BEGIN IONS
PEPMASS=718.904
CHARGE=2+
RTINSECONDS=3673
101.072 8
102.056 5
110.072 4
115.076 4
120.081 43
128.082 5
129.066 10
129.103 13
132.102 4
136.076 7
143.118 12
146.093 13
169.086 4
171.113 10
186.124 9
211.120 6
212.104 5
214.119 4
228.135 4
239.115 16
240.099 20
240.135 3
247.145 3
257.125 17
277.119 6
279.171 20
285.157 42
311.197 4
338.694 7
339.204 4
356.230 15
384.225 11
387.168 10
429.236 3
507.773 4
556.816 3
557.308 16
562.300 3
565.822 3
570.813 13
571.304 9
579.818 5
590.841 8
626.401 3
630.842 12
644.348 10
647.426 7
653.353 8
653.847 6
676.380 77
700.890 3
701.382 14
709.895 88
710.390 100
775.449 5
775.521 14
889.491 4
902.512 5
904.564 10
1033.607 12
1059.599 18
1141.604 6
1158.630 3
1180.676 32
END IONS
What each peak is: y1 +L = 132.102, y2 +F = 279.171, y5 +RLV = 647.426, y6 +K = 775.521, y7 +E = 904.564, y8 +E = 1033.607, y9 +F = 1180.676, y9++ = 590.841, b2 +QQ = 257.125, b9 = 1158.630, b9++ = 579.818, b10++ +F = 653.353, b2-H2O = 239.115, b2-NH3 = 240.099, b3-NH3 = 387.168, b9-NH3 = 1141.604, b9-H2O++ = 570.813, b9-NH3++ = 571.304, b10-H2O++ = 644.348, a1 = 101.072, prec-H2O++ = 709.895, prec-NH3++ = 710.390, VF internal = 247.145, FE internal = 277.119, imm(E) = 102.056, imm(F) = 120.081
Interpretation: QQFEEKRLVFL
Certainty: almost certain
Modifications: none
Calculated monoisotopic mass: 1435.7823 Da
Intensity explained: 56%
Bond coverage: 7 of 10

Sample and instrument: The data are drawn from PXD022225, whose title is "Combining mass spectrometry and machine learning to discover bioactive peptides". The analysed material came from Mus musculus. Sample details: material: brain; strain: C57BL/KS; genotype: Lepr db/+; health: lean control; time: age 15 weeks. The spectra come from peptides that were not subjected to protease digestion. Fragmentation technique: HCD.